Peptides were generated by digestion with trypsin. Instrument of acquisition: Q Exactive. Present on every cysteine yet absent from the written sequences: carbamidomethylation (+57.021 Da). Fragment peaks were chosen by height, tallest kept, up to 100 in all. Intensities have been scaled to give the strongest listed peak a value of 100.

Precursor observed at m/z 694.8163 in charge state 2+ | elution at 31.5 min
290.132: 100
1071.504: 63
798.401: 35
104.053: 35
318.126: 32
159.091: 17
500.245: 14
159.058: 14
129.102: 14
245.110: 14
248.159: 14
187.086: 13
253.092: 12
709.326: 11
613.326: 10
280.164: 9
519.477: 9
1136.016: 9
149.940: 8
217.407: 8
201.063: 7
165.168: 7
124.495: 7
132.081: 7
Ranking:
  MWGTDGQLHDTK (fairly confident)
PTMs: none
Chemical formula: C59H89N17O20S
Theoretical neutral mass: 1387.6190 Da
Precursor error: -0.7 ppm
Share of listed intensity explained: 74%
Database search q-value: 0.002
Precursor neutral mass: 1387.618 Da
Explained peaks:
imm. M	104.053
y(1)-H2O	129.102
imm. W	159.091
y(2)	248.159
HD internal	253.092
a(2)	290.132
b(2)	318.126
y(4)	500.245
y(5)	613.326
y(7)	798.401
y(10)	1071.504